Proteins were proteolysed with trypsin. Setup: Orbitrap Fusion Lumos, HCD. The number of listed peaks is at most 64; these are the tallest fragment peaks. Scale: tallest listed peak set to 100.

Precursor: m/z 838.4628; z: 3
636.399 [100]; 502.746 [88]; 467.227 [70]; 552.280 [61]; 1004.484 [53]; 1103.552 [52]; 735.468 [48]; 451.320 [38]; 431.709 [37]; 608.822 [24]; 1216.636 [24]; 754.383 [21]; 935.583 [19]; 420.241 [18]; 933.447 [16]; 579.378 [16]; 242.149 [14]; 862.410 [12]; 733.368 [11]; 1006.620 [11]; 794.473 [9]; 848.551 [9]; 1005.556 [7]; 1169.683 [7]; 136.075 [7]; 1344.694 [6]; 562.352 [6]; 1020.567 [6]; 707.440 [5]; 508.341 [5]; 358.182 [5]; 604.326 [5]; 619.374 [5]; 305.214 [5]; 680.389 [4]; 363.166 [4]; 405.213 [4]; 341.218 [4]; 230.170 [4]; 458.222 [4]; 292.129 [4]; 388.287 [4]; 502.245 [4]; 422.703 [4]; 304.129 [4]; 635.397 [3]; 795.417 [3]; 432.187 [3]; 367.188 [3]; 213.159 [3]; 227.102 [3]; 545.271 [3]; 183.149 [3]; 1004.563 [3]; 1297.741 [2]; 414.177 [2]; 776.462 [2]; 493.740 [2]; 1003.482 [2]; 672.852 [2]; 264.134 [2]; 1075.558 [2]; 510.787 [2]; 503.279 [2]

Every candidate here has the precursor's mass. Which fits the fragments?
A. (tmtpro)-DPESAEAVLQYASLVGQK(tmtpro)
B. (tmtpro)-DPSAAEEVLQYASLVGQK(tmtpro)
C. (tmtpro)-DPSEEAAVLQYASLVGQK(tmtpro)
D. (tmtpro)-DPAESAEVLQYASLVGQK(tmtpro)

C
A count of matched b and y ions gives 16 for A, 15 for B, 18 for C and 14 for D.

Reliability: 99%
Annotation: 136.075 imm. Y | 213.159 internal VL | 242.149 internal LQ | 264.134 internal QY-CO | 292.129 internal QY | 305.214 tag ion | 341.218 internal VLQ | 363.166 internal QYA | 405.213 internal LQY | 420.241 b1 | 451.320 y1 | 562.352 y2-NH3 | 579.378 y2 | 604.326 b3 | 619.374 y3-NH3 | 636.399 y3 | 733.368 b4 | 735.468 y4 | 848.551 y5 | 862.410 b5 | 933.447 b6 | 935.583 y6 | 1004.484 b7 | 1006.620 y7 | 1075.558 a8 | 1103.552 b8 | 1169.683 y8 | 1216.636 b9 | 1297.741 y9 | 1344.694 b10